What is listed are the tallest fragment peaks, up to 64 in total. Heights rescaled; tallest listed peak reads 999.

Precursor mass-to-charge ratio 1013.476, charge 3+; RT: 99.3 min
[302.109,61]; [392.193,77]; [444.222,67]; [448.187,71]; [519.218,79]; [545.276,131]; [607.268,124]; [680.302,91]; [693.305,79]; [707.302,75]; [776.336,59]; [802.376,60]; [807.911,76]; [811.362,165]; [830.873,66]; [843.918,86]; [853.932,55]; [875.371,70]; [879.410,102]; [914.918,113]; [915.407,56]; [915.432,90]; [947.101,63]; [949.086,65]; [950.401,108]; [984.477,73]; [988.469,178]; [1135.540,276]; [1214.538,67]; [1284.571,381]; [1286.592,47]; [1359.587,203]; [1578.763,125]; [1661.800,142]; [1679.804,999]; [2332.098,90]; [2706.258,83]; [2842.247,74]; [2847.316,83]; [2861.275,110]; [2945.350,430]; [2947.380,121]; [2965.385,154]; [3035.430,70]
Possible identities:
1) TYGFLNDPNLPAFQTPPSQGWSTADWAG (highly likely, 90%)
Formula: C140H192N34O43
Calculated mass: 3037.3883 Da
Matched intensity: 55%
Bonds covered: 9 of 27
Protein: Capsid and scaffold protein (A0A6M4B771)
Termini: one end was not made by the enzyme
Residues whose order the peaks leave open: T1-D7, P8-L10, P11-Q14, P16-Q19, G20-W21, S22-T23, W26-G28
Peak assignments:
[302.109,61] <none>; [392.193,77] <none>; [444.222,67] <int PAFQ>; [448.187,71] <y4>; [519.218,79] <y5>; [545.276,131] <int PAFQT>; [607.268,124] <none>; [680.302,91] <none>; [693.305,79] <none>; [707.302,75] <y7>; [776.336,59] <none>; [802.376,60] <none>; [807.911,76] <none>; [811.362,165] <b7>; [830.873,66] <none>; [843.918,86] <none>; [853.932,55] <none>; [875.371,70] <y8-18>; [879.410,102] <none>; [914.918,113] <none>; [915.407,56] <none>; [915.432,90] <none>; [947.101,63] <none>; [949.086,65] <none>; [950.401,108] <y9>; [984.477,73] <none>; [988.469,178] <none>; [1135.540,276] <b10>; [1214.538,67] <none>; [1284.571,381] <none>; [1286.592,47] <b12-17>; [1359.587,203] <y13>; [1578.763,125] <b14>; [1661.800,142] <b15-18>; [1679.804,999] <b15>; [2332.098,90] <b21>; [2706.258,83] <b25>; [2842.247,74] <none>; [2847.316,83] <none>; [2861.275,110] <none>; [2945.350,430] <b27-18>; [2947.380,121] <none>; [2965.385,154] <none>; [3035.430,70] <none>

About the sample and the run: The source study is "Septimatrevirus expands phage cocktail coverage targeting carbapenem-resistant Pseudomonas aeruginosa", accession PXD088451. Proteins were proteolysed with trypsin. Mass spectrometer used: timsTOF HT.